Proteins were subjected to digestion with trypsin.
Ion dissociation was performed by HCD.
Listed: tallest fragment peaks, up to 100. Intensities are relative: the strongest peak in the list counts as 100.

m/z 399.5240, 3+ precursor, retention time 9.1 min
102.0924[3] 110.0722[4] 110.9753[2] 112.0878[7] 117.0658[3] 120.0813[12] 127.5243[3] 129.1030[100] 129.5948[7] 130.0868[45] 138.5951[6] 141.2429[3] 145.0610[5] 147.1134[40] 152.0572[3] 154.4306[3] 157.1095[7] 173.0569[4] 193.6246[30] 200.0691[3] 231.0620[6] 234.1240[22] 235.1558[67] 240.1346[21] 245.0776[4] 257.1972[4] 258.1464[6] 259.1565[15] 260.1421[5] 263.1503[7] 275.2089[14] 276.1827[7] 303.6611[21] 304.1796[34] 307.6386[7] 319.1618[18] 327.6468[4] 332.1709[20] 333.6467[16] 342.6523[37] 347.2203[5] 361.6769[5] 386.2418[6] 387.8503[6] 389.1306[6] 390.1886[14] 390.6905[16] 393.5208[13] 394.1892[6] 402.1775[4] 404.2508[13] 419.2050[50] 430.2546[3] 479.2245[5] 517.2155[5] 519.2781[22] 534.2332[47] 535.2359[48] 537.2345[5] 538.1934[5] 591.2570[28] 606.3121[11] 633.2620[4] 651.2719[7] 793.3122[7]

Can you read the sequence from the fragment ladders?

For the precursor at m/z 399.5240 in charge state 3+, the neutral mass is 1195.550 Da.

The y-ion series, read from the C-terminus, with a start of 19.018 (water plus a proton):
y1 147.1134: +128.0956 = K
y2 275.2089: +128.0955 = K
y3 404.2508: +129.0419 = E
y4 519.2781: +115.0273 = D
y5 606.3121: +87.0340 = S
Delta (MH+ - last y): 590.25 = an unread stretch

Reading the b ions from the N-terminus, with a proton (1.007) as the start:
b2 304.1796: +303.1723 = a gap consistent with F + R
b3 419.2050: +115.0254 = perhaps D
b4 534.2332: +115.0282 = D
b5 591.2570: +57.0238 = G
b7 793.3122: +202.0552 = a gap consistent with D + S
Last b ion to MH+ minus water: 385.23 = an unread stretch

Sequence with mass gaps: [303.1723][115.0254]DGSDEKK.

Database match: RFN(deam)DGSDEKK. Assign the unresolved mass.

303.1723 Da is RF, whose residues add up to 303.170.
115.0254 Da is N(deam), whose residues add up to 115.027.
The peptide's calculated mass is 1195.547 Da.

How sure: 99%
Annotation: 129.1030 (y_1-H2O), 419.2050 (b_3), 534.2332 (b_4), 130.0868 (y_1-NH3), 147.1134 (y_1), 304.1796 (b_2), 193.6246 (y_3-H2O^2+), 591.2570 (b_5), 519.2781 (y_4), 240.1346 (EK-H2O internal), 303.6611 (y_5^2+), 332.1709 (y_6^2+), 275.2089 (y_2), 393.5208 (p-H2O^3+), 404.2508 (y_3), 120.0813 (Imm-F), 606.3121 (y_5), 112.0878 (Imm-R-NH3), 276.1827 (a_2), 129.5948 (y_2-NH3^2+), 793.3122 (b_7), 231.0620 (N(deam)D internal), 386.2418 (y_3-H2O), 258.1464 (EK internal), 389.1306 (GSDE internal), 145.0610 (GS internal), 260.1421 (y_4^2+), 517.2155 (b_9-NH3^2+), 257.1972 (y_2-H2O), 402.1775 (b_3-NH3), 245.0776 (DE internal), 173.0569 (DG internal), 117.0658 (GS-CO internal)